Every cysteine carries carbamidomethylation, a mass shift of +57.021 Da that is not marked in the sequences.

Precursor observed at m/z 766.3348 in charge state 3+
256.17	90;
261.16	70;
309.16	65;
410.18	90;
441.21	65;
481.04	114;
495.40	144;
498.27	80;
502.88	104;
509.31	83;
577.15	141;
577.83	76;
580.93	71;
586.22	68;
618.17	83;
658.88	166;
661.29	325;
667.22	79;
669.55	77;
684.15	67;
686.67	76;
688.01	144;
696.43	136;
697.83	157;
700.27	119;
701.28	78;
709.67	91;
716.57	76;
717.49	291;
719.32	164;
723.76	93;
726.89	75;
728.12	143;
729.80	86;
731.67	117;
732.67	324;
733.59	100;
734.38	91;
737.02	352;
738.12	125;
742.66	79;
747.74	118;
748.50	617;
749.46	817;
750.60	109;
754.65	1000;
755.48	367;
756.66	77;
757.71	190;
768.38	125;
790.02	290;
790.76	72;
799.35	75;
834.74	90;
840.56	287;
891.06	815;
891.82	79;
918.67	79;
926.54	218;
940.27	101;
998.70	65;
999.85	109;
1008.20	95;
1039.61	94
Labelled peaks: 618.17: b7 or y18(3+), 661.29: y12(2+), 697.83: b15-H2O(2+), 719.32: b8, 732.67: y14(2+), 790.02: y15(2+), 840.56: y16(2+), 891.06: y17(2+), 926.54: y18(2+), 998.70: y20(2+)
First choice: EGDGSATTDAAPATS[+79.9663]PKAEEPSK
Conf.: 0.65
Other possibilities: EGDGSATTDAAPATSPKAEEPS[+79.9663]K (0.15); EGDGSATTDAAPAT[+79.9663]SPKAEEPSK (0.10)
Localization is not certain.
Taxon: Mus musculus
Neutral mass: 2295.983 Da

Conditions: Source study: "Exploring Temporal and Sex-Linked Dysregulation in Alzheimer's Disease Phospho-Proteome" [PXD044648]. The sample comes from Mus musculus. Hippocampus lysed in 2% SDS with protease/phosphatase inhibitors, FASP digestion with LysC/trypsin, C18 desalting, TiO2 phosphopeptide enrichment; 300 ng injected, randomized; NanoAcquity UPLC with Orbitrap Elite LC-MS/MS. Sample details: material: hippocampus; time: 9 months of age; extract: TiO2-enriched phosphopeptides. The peptides result from digestion with trypsin. Acquired on LTQ Orbitrap Elite with CID. Fragment tolerance: 0.5 m/z.